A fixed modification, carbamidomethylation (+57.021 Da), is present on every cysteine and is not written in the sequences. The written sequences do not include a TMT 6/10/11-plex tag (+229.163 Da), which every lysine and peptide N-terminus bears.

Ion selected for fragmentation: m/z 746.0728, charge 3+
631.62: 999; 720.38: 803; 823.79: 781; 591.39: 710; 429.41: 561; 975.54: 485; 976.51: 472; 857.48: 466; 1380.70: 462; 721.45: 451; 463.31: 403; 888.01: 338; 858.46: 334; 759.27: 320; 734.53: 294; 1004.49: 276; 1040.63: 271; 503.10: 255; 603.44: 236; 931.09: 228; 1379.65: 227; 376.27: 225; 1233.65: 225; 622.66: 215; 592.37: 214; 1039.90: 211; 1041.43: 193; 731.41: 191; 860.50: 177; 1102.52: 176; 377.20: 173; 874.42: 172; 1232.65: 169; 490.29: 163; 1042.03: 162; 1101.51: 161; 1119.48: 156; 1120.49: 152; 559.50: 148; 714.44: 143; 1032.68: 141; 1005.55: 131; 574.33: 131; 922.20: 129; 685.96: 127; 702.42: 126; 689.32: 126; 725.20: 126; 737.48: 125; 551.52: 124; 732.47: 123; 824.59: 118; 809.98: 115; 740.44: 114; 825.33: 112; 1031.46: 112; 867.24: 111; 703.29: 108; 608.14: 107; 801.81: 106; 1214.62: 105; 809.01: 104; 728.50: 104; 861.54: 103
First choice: FILQEDGSLFHEQSK
Probability: 99%
Modifications: only the fixed ones
Elemental formula: C96[13C]8H160N22[15N]2O30
Cleavages seen: 13 of 14
Protein match: Polypeptide N-acetylgalactosaminyltransferase 12 (GALNT12, Q8IXK2)
Protein positions: 531-545
Neutral mass: 2235.197 Da
Order not shown by the fragments: F1-I2
Peak labels: y1 376.27, y5(2+) 429.41, y2 463.31, b2 490.29, b8-H2O(2+) 551.52, y7(2+) 559.50, y3-NH3 574.33, y3 591.39, y3 13C 592.37, b3 603.44, y9(2+) 631.62, y10(2+) 689.32, y4-H2O 702.42, b4-NH3 714.44, y4 720.38, y4 13C 721.45, b4 731.41, b11(2+) 759.27, b12(2+) 823.79, y5 857.48, b5 860.50, b5 13C 861.54, y13(2+) 874.42, b14(2+) 931.09, b6 975.54, y6 1004.49, y6 13C 1005.55, b7 1032.68, b9-H2O 1214.62, b9 1232.65, b10 1379.65

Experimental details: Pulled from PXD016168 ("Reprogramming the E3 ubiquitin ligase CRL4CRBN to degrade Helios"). Species: Homo sapiens. Conditions of this sample: run type: fraction series; strain: Jurkat; material: cells; health: T-cell acute lymphoblastic leukemia cell line; time: 4 hours; tmt channels: vehicle (DMSO) x3, ALV1 1 µM, ALV2 1 µM; fraction: 3. The peptides come from proteins digested with trypsin. Note that the data were acquired on Orbitrap Fusion Lumos with CID fragmentation. Fragments were measured at unit resolution, so match them within 0.5 m/z.